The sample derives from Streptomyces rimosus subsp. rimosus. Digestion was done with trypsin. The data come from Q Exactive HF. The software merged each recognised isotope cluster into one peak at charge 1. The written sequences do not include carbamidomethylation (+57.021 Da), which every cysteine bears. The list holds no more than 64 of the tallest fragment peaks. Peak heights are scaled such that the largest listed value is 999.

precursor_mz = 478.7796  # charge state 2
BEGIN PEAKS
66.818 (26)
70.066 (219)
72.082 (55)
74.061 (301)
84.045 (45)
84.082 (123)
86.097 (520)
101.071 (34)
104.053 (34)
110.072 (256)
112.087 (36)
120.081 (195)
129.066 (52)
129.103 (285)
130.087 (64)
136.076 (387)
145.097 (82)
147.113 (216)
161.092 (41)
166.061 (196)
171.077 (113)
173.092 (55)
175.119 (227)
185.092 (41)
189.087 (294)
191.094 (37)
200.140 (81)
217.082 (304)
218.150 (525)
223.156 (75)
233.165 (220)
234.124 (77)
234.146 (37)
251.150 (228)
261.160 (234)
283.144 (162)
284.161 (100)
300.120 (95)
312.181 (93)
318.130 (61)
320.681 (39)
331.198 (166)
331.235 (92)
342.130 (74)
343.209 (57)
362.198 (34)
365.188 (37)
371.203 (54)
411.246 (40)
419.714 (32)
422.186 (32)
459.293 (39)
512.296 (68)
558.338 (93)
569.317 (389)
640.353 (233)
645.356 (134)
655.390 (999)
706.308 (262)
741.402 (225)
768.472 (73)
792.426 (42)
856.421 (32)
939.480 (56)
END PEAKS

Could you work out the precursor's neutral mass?
Computed: 955.545 Da. Method: (m/z − 1.00728) × 2.

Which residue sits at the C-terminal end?
Arginine (R).

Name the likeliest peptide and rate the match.
* TSLPSKPAR: 99%

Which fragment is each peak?
175.119 y1
343.209 y3
558.338 y5
655.390 y6
768.472 y7
189.087 b2
171.077 b2-H2O
284.161 b3-H2O
74.061 a1
161.092 a2
70.066 P immonium
84.082 K-NH3 immonium
86.097 L/I immonium
112.087 R-NH3 immonium